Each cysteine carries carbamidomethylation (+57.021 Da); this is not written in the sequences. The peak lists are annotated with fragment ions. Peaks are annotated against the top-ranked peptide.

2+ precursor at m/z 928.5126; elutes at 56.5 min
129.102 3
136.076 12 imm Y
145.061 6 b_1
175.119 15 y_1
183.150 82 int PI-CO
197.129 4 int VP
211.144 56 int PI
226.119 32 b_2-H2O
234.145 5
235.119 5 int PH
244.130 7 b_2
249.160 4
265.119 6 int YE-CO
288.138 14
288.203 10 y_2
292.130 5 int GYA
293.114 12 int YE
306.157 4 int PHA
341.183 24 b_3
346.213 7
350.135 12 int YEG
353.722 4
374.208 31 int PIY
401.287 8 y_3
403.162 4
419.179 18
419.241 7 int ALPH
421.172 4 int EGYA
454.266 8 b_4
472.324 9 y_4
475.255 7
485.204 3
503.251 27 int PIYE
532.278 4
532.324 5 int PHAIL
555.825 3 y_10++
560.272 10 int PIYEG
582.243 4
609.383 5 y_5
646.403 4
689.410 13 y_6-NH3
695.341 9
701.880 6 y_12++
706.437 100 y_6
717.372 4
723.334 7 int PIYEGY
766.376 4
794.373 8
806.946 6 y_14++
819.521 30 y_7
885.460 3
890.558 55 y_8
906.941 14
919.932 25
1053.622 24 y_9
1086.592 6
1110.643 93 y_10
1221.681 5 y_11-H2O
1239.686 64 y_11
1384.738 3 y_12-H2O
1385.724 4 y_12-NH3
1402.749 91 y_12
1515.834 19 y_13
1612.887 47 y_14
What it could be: {"(carb)-TVPIYEGYALPHAILR": "99%"}
Precursor error: +6.2 ppm | Explained intensity: 86% | Precursor neutral mass: 1855.011 Da | Residues the ladder does not order: none

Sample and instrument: Organism(s): Homo sapiens. Fragmentation was carried out by HCD.